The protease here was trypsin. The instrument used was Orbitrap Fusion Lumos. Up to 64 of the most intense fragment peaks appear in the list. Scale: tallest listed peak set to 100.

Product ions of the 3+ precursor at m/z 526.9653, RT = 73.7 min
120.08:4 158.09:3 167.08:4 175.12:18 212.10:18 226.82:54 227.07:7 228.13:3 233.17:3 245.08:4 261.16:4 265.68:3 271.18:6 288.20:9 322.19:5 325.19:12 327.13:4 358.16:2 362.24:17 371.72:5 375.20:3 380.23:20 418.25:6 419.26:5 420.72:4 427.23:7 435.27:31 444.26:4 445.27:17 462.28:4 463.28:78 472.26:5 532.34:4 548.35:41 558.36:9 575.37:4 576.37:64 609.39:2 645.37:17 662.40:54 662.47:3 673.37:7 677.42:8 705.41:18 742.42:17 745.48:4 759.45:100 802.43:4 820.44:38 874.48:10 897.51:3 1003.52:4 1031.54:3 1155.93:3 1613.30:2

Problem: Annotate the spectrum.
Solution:
ion	m/z
y1 +R	175.12
y2 +I	288.20
y3 +F	435.27
y4 +L	548.35
y5 +N	662.40
y6 +P	759.45
y6²⁺	380.23
y7 +D	874.48
y8 +E	1003.52
b1 +[+304.2071]-G	362.24
b2 +T	463.28
b3 +L	576.37
b4 +E	705.41
b5 +D	820.44
b7 +PN	1031.54
y1-NH3	158.09
y2-NH3	271.18
y3-NH3	418.25
y5-NH3	645.37
y6-NH3	742.42
y6-NH3²⁺	371.72
b2-H2O	445.27
b3-H2O	558.36
b5-H2O	802.43
a4	677.42
internal PN	212.10
internal ED-H2O	227.07
internal NL	228.13
internal LF-CO	233.17
internal ED	245.08
internal LF	261.16
internal PNL	325.19
internal DPN	327.13
internal LED	358.16
internal NLF	375.20
internal PNLF	472.26
imm(F)	120.08

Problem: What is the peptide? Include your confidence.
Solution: [+304.2071]-GTLEDPNLFIR - firm